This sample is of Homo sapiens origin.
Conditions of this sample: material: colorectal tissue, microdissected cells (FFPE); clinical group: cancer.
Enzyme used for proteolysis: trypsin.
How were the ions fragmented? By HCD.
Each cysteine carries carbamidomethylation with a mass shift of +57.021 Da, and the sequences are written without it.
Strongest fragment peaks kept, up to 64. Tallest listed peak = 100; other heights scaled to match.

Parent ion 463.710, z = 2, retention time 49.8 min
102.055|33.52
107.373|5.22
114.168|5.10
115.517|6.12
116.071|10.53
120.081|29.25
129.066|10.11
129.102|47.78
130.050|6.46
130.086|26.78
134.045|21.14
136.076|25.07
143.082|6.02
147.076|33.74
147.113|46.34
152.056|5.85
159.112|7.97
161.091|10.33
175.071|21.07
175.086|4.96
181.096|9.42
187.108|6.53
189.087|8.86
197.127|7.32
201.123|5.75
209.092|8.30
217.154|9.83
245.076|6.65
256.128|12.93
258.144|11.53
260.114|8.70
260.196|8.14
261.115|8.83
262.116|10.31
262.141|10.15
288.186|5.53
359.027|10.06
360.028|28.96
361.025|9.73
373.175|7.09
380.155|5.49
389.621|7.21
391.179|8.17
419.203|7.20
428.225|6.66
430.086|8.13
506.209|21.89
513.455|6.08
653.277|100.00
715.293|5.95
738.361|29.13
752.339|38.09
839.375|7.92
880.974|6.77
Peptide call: SSVFDEDK
Conf.: very strong, 99%
Protein match: A-kinase anchor protein 9 (AKAP9, Q99996)
Location: 914-921
Protein's organism: Homo sapiens
Precursor neutral mass: 925.405 Da
Order taken from the database: none
Matched peaks:
102.055 → imm(E)
120.081 → imm(F)
129.102 → y1-H2O
130.086 → y1-NH3
147.076 → a2
147.113 → y1
159.112 → internal-SV-CO
175.071 → b2
187.108 → internal-SV
245.076 → internal-DE
256.128 → b3-H2O
262.141 → y2
373.175 → y3-H2O
391.179 → y3
506.209 → y4
653.277 → y5
752.339 → y6
839.375 → y7